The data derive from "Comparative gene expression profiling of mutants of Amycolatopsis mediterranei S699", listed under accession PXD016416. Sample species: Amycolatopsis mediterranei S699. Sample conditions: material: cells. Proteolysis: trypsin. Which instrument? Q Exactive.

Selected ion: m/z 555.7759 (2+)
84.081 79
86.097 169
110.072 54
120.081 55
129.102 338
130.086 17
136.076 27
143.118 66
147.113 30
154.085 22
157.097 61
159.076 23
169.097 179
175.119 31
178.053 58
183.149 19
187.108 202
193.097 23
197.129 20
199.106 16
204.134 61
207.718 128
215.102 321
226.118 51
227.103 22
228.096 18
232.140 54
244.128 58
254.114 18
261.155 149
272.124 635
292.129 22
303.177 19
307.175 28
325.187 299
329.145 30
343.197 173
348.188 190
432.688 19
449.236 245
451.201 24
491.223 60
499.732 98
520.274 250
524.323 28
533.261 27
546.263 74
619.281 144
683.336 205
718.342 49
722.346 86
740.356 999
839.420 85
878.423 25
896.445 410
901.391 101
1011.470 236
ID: VDGVGYATSGGK
Match confidence: firm
Molecular formula: C47H75N13O18
Monoisotopic mass: 1109.5353 Da
Precursor mass error: +1.7 ppm
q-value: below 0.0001
Organism: Amycolatopsis mediterranei
Peak identities: y1 +K at 147.113 | y2 +G at 204.134 | y3 +G at 261.155 | y4 +S at 348.188 | y5 +T at 449.236 | y6 +A at 520.274 | y7 +Y at 683.336 | y8 +G at 740.356 | y9 +V at 839.420 | y10 +G at 896.445 | y11 +D at 1011.470 | b2 +VD at 215.102 | b3 +G at 272.124 | y1-H2O at 129.102 | y1-NH3 at 130.086 | y8-H2O at 722.346 | b3-H2O at 254.114 | a2 at 187.108 | a3 at 244.128 | int(GV) at 157.097 | int(GYA) at 292.129 | int(DGVG) at 329.145 | Imm-K-NH3 at 84.081 | Imm-Y at 136.076